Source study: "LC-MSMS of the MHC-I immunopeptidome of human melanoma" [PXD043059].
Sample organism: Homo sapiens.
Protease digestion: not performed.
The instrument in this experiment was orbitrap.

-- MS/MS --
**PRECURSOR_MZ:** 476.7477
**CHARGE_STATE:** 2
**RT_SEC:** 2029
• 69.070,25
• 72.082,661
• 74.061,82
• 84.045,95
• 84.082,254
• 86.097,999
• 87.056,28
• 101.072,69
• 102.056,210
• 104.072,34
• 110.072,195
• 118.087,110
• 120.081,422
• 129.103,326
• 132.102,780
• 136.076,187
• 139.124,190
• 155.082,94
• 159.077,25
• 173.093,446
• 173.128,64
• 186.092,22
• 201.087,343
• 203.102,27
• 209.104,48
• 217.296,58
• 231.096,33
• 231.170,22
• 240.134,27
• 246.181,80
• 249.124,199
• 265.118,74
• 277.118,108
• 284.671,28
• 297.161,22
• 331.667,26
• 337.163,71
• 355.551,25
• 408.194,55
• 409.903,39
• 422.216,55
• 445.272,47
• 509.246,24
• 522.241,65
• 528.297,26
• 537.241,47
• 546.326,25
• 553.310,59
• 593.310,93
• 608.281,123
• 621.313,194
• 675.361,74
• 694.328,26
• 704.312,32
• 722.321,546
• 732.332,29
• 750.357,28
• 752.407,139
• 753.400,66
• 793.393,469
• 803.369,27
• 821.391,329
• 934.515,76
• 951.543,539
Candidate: AEAQHAGGVI, 99%
Source protein: Glutathione hydrolase 7 (GGT7, Q9UJ14)
Location: 337-346
Organism: Homo sapiens
Measured neutral mass: 951.481 Da
Explained peaks: 72.082 -> immonium V | 84.045 -> immonium E-H2O | 86.097 -> immonium L/I | 101.072 -> immonium Q | 102.056 -> immonium E | 110.072 -> immonium H | 132.102 -> y1 | 173.093 -> a2 | 201.087 -> b2 | 209.104 -> HA internal | 231.170 -> y2 | 337.163 -> AQH internal | 509.246 -> a5 | 537.241 -> b5 | 553.310 -> y6 | 608.281 -> b6 | 694.328 -> a8 | 704.312 -> b8-H2O | 722.321 -> b8 | 752.407 -> y8 | 793.393 -> a9 | 821.391 -> b9